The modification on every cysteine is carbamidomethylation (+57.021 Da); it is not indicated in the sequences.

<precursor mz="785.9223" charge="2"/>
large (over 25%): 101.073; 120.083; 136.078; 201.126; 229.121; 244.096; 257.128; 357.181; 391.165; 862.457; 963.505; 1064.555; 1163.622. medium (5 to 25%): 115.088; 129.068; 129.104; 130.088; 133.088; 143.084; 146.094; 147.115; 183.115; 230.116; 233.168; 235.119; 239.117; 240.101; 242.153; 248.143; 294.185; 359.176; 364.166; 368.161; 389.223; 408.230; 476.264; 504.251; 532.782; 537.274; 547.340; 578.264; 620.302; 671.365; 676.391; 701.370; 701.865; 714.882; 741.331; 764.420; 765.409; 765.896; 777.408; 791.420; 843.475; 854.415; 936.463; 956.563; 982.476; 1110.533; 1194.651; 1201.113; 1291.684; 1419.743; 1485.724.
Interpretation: [Carbamyl]-VSFSTDKLIENFK (fairly high)
Chemical formula: C71H111N17O23
Calculated mass: 1569.8039 Da
Mass error: +16.7 ppm
Explained intensity: 20%
Bond coverage: 7 of 12
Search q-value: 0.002
Protein: Large ribosomal subunit protein uL1 (rplA, A0AAW8RDA6)
Precursor neutral mass: 1569.830 Da
Order not fixed by the main ion series: S4-I9
Peak assignments: F immonium = 120.083, y12²⁺ = 714.882, y1 = 147.115, y1-H2O = 129.104, b2 = 230.116, b1 = 143.084, a1 = 115.088, y10 = 1194.651, y4 = 537.274, precursor-NH3²⁺ = 777.408, y2 = 294.185, y3 = 408.230, y1-NH3 = 130.088, b3-H2O = 359.176, y11²⁺ = 671.365

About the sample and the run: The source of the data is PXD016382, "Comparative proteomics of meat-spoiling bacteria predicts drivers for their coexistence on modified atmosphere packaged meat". Conditions of this sample: material: bacterial cells; medium: meat simulation medium; time: exponential growth phase. Protease: trypsin. Setup: Q Exactive HF-X, HCD.